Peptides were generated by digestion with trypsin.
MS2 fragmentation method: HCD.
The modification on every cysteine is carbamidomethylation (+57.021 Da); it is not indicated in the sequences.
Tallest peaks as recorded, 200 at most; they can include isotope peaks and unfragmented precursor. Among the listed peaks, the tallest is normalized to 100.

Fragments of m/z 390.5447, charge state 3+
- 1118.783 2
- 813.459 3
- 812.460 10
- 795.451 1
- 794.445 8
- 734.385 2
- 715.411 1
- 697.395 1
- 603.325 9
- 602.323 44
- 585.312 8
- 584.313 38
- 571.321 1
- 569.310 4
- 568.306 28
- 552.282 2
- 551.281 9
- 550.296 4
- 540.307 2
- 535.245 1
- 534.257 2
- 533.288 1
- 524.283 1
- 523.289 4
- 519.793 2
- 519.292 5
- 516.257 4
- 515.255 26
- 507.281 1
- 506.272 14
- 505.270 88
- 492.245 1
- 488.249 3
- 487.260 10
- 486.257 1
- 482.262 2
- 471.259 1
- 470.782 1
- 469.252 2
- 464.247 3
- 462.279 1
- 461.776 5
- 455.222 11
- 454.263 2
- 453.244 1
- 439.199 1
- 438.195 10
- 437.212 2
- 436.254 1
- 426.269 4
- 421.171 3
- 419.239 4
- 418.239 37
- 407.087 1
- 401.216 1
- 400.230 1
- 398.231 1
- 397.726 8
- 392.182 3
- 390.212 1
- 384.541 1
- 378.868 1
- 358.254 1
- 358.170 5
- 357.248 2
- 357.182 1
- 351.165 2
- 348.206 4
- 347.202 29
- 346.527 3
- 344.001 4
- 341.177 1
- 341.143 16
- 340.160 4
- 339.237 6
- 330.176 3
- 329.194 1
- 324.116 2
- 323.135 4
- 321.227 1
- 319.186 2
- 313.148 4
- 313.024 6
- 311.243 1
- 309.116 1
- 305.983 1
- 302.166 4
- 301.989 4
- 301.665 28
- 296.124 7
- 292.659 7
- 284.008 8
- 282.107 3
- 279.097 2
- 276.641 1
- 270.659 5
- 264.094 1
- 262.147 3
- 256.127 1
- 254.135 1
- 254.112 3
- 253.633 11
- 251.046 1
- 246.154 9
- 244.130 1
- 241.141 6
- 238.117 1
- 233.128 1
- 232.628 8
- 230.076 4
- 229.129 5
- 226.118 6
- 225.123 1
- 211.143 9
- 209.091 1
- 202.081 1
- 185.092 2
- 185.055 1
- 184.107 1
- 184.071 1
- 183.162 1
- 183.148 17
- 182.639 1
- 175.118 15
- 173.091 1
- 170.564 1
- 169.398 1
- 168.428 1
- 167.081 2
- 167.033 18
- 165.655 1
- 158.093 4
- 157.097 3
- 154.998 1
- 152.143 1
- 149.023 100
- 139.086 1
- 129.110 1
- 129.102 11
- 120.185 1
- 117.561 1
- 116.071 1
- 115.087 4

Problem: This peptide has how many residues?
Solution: 11 amino acid residues.

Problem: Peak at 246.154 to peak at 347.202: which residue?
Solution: The gap amounts to 101.048; the matching residue is threonine (T) at residue mass 101.048.

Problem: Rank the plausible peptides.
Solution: NDKPLPSATAR
Confidence in the match: 0.99
Next best: none in contention

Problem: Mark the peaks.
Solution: 157.097 is internal-PS-CO | 158.093 is y1-NH3+ | 167.081 is internal-PS-H2O | 173.091 is internal-AT | 175.118 is y1+ | 183.148 is internal-PL-CO | 185.092 is internal-PS | 202.081 is a2+ | 211.143 is internal-PL | 229.129 is y2-NH3+ | 230.076 is b2+ | 238.117 is internal-PSA-H2O | 244.130 is internal-DK | 246.154 is y2+ | 256.127 is internal-PSA | 292.659 is y6-H2O++ | 301.665 is y6++ | 302.166 is y6++ iso1 | 329.194 is y3-H2O+ | 330.176 is a3+ | 339.237 is internal-KPL | 340.160 is b3-H2O+ | 341.143 is b3-NH3+ | 347.202 is y3+ | 348.206 is y3+ iso1 | 358.170 is b3+ | 384.541 is precursor-H2O+++ | 397.726 is y8-H2O++ | 398.231 is y8-H2O++ iso1 | 400.230 is y4-H2O+ | 401.216 is y4-NH3+ | 418.239 is y4+ | 419.239 is y4+ iso1 | 437.212 is b4-H2O+ | 438.195 is b4-NH3+ | 439.199 is b4-NH3+ iso1 | 454.263 is internal-DKPL | 455.222 is b4+ | 461.776 is y9-H2O++ | 462.279 is y9-H2O++ iso1 | 470.782 is y9++ | 487.260 is y5-H2O+ | 488.249 is y5-NH3+ | 505.270 is y5+ | 506.272 is y5+ iso1 | 519.292 is y10-H2O++ | 519.793 is y10-H2O++ iso1 | 540.307 is a5+ | 550.296 is b5-H2O+ | 551.281 is b5-NH3+ | 552.282 is b5-NH3+ iso1 | 568.306 is b5+ | 569.310 is b5+ iso1 | 584.313 is y6-H2O+ | 585.312 is precursor++ | 602.323 is y6+ | 603.325 is y6+ iso1 | 697.395 is y7-H2O+ | 715.411 is y7+ | 734.385 is b7-H2O+ | 794.445 is y8-H2O+ | 795.451 is y8-H2O+ iso1 | 812.460 is y8+ | 813.459 is y8+ iso1

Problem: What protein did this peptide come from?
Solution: Eukaryotic translation initiation factor 4 gamma 3 (EIF4G3, O43432), residues 1137 to 1147.

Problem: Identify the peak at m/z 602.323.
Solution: The peak at m/z 602.323 belongs to y6+, i.e. the last 6 residues (PSATAR), charge 1+.

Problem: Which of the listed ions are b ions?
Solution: b2, b3, b4 and b5.

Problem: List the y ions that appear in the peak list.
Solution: y1, y2, y3, y4, y5, y6, y7, y8 and y9.